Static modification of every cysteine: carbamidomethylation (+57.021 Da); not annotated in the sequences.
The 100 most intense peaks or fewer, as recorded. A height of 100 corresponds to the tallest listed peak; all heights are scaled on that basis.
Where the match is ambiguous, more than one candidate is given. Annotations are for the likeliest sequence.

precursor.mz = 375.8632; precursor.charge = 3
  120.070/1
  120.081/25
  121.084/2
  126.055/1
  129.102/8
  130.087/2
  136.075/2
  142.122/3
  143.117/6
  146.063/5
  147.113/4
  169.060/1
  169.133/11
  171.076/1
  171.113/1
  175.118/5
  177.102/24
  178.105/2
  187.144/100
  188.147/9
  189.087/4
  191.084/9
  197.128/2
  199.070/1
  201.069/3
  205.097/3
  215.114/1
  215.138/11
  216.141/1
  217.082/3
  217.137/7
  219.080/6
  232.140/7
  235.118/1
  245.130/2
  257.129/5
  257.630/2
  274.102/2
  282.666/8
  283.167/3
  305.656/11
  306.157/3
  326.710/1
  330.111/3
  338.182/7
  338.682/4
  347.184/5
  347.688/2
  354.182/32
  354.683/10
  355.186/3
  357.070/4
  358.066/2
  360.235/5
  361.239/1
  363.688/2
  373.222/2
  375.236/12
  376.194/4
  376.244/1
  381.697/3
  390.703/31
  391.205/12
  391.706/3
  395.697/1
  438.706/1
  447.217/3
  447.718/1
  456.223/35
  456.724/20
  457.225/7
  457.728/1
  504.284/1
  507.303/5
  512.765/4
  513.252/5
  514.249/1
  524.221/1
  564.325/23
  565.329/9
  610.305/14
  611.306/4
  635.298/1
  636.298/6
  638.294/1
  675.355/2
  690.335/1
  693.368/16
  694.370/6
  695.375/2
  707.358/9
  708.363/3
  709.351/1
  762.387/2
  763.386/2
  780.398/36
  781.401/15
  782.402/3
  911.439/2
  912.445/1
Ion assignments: immonium F (120.081) | immonium F+i (121.084) | y1 (175.118) | a2 (187.144) | a2+i (188.147) | internal SE-CO (189.087) | internal MS-CO (191.084) | b2-H2O (197.128) | internal SE-H2O (199.070) | internal MS-H2O (201.069) | y2-NH3 (215.114) | b2 (215.138) | b2+i (216.141) | internal SE (217.082) | internal LM-CO (217.137) | internal MS (219.080) | y2 (232.140) | internal LM (245.130) | internal SEG (274.102) | y5^2 (282.666) | y5^2+i (283.167) | y6-H2O^2 (338.182) | y6-H2O^2+i (338.682) | y6^2 (347.184) | y6^2+i (347.688) | y3 (360.235) | y3+i (361.239) | y7-H2O^2 (381.697) | y7^2 (390.703) | y7^2+i (391.205) | y7^2+2i (391.706) | y8-H2O^2 (447.217) | y8-H2O^2+i (447.718) | y8^2 (456.223) | y8^2+i (456.724) | y8^2+2i (457.225) | y8^2+3i (457.728) | y4 (507.303) | y9^2 (512.765) | y5 (564.325) | y5+i (565.329) | y6-H2O (675.355) | y6 (693.368) | y6+i (694.370) | y6+2i (695.375) | y7-H2O (762.387) | y7-H2O+i (763.386) | y7 (780.398) | y7+i (781.401) | y7+2i (782.402) | y8 (911.439) | y8+i (912.445)
Candidates, best first:
1. TLMSEGFKGR (prob. 0.99)
Modified residues: none | Precursor mass error: +2.6 ppm | Share of listed intensity explained: 68% | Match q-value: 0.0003 | Protein: Prothrombin (f2, A0A8C4GZK5) | Protein's organism: Dicentrarchus labrax | Precursor neutral mass: 1124.568 Da | Stretches of unproven order: none
Probable co-eluting peptide: GFTLPPHNSR (3+, m/z 375.86): b2 (205.097) | y3 (376.194) | y4 (513.252) | y5 (610.305) | y6 (707.358)

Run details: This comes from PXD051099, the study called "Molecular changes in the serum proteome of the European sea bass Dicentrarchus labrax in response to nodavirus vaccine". Sample origin: Dicentrarchus labrax. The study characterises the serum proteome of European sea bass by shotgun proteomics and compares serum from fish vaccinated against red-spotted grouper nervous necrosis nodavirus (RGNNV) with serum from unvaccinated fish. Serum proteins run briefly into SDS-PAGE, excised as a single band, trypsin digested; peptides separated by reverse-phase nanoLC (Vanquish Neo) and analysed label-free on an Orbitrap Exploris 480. Sample conditions: material: blood serum. The protease here was trypsin. These spectra were measured on Orbitrap Exploris 480.